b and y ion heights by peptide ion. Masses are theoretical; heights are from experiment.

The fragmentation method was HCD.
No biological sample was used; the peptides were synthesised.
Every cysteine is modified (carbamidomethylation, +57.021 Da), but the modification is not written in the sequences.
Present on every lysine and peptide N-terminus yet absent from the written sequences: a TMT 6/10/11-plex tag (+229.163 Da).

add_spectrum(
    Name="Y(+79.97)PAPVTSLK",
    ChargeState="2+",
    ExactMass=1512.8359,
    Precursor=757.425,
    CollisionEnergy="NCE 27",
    masses=[376.28,437.28,473.20,489.36,521.33,570.25,576.39,641.29,677.44,776.51,837.41,873.56,938.46,944.60,1041.65,1138.57],
    heights=[29,3,100,8,3,2,9,19,13,1,8,15,1,1,30,2],
    assignment=["y1","y6^2","b1","y2","y8^2","b2","y3","b3","y4","y5","b5","y6","b6","y7","y8","b8"]
)

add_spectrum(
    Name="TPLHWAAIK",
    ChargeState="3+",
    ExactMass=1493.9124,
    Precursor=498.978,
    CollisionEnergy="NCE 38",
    masses=[331.22,339.71,376.28,428.27,432.75,468.27,477.79,489.36,503.79,541.35,560.40,631.43,678.41,817.51],
    heights=[19,46,42,2,15,18,2,28,6,100,48,56,33,14],
    assignment=["b1","b4^2","y1","b2","b5^2","b6^2","y6^2","y2","b7^2","b3","y3","y4","b4","y5"]
)

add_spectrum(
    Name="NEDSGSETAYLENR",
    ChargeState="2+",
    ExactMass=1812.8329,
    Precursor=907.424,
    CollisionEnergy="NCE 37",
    masses=[175.12,289.16,344.21,418.20,473.26,531.29,570.27,588.28,675.31,694.35,732.34,765.39,819.37,866.44,948.41,995.48,1049.46,1082.51,1120.50,1139.53,1226.56,1283.56,1341.59,1396.64,1470.63,1525.69],
    heights=[54,93,42,12,32,13,1,100,16,13,17,13,18,27,29,7,22,6,39,14,63,22,16,7,10,7],
    assignment=["y1","y2","b1","y3","b2","y4","y10^2","b3","b4","y5","b5","y6","b6","y7","b7","y8","b8","y9","b9","y10","y11","b10","y12","b11","y13","b12"]
)

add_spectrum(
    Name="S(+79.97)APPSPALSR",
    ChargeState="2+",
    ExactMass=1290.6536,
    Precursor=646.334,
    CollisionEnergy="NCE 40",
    masses=[175.12,262.15,272.17,364.21,375.24,397.17,412.73,468.21,543.32,565.26,630.36,727.41,749.34,824.46,895.50,917.43,1117.55],
    heights=[100,8,3,3,6,36,12,7,17,4,7,21,6,73,27,3,2],
    assignment=["y1","y2","y5^2","y7^2","y3","b1","y8^2","b2","y5","b3","y6","y7","b5","y8","y9","b7","b9"]
)

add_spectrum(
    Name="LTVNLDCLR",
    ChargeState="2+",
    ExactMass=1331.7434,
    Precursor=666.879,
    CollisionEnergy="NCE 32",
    masses=[175.12,288.20,343.25,444.30,448.23,543.37,563.26,657.41,676.34,770.50,790.39,885.52,889.46,990.50,1045.55,1158.64],
    heights=[43,7,50,20,100,18,5,31,6,14,12,85,16,51,22,13],
    assignment=["y1","y2","b1","b2","y3","b3","y4","b4","y5","b5","y6","b6","y7","y8","b7","b8"]
)

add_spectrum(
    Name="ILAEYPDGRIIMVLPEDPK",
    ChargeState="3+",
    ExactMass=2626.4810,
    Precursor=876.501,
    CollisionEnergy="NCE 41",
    masses=[343.25,376.28,456.34,473.33,527.38,588.36,622.85,656.42,735.93,798.97,801.45,814.45,819.48,850.98,907.53,1031.56,1078.09],
    heights=[26,13,15,100,10,3,4,16,4,4,5,5,12,3,1,4,1],
    assignment=["b1","y1","b2","y2","b3","y3","b9^2","b4","b11^2","y12^2","b12^2","y5","b5","b13^2","b14^2","b7","b17^2"]
)

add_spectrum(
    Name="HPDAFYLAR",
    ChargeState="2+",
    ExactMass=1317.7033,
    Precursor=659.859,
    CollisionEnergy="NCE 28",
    masses=[175.12,246.16,325.68,359.24,367.23,399.21,464.28,480.74,537.28,572.80,579.31,650.35,669.37,740.41,797.41,855.44,952.49,960.48,1073.56,1144.60],
    heights=[22,2,3,2,100,9,1,11,4,1,37,4,2,47,8,3,93,7,4,8],
    assignment=["y1","y2","b4^2","y3","b1","b5^2","b2","b6^2","b7^2","b8^2","b3","b4","y5","y6","b5","y7","y8","b6","b7","b8"]
)